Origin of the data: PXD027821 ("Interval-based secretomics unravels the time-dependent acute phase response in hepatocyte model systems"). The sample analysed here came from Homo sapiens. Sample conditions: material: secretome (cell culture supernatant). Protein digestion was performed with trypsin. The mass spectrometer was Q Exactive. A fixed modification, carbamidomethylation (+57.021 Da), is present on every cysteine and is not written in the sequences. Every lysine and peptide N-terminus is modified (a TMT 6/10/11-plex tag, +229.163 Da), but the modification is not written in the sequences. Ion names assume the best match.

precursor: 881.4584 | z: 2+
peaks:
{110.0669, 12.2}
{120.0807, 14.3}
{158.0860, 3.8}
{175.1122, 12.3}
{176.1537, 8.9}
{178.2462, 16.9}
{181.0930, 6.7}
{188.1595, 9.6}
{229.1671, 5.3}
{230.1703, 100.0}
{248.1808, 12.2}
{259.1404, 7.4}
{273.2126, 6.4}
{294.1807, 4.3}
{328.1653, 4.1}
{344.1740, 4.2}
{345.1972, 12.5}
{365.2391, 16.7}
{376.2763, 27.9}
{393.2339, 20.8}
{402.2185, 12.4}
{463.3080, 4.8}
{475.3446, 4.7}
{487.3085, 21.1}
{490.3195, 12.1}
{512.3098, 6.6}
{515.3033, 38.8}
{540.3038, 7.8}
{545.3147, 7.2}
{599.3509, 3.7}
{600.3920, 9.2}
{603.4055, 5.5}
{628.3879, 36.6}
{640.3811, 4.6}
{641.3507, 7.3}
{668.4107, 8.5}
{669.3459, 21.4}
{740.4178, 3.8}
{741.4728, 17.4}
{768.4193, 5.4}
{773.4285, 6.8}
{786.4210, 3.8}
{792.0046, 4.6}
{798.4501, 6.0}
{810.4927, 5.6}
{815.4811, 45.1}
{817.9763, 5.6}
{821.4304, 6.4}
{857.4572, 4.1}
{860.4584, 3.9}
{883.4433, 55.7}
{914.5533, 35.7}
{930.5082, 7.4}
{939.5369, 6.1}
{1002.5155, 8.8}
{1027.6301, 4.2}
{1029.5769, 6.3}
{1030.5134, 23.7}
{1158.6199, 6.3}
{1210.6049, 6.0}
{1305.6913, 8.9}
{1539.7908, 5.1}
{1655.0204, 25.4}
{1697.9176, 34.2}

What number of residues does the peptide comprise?
12 residues long.

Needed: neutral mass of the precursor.
Taking the proton mass 1.00728 off the m/z and then multiplying by 2 gives 1760.902 Da.

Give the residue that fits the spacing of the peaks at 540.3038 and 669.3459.
The difference is 129.0421, which corresponds to glutamate (E), residue mass 129.0426.

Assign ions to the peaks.
b(1) at 393.2339, b(2) at 540.3038, b(3) at 669.3459, b(4) at 768.4193, b(5) at 883.4433, b(6) at 1030.5134, y(2)-NH3 at 259.1404, y(6)-CH4SO at 668.4107, y(7)-CH4SO at 815.4811, y(8)-CH4SO at 930.5082, y(9)-CH4SO at 1029.5769, y(10)-CH4SO at 1158.6199, y(11)-CH4SO at 1305.6913, b(8)-CH4SO at 1210.6049, a(1) at 365.2391, a(2) at 512.3098, a(3) at 641.3507, a(4) at 740.4178, a(6) at 1002.5155, Imm-F at 120.0807, intact tag at 230.1703

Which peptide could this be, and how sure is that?
YFEVDFPM(+15.99)IVTR (0.99)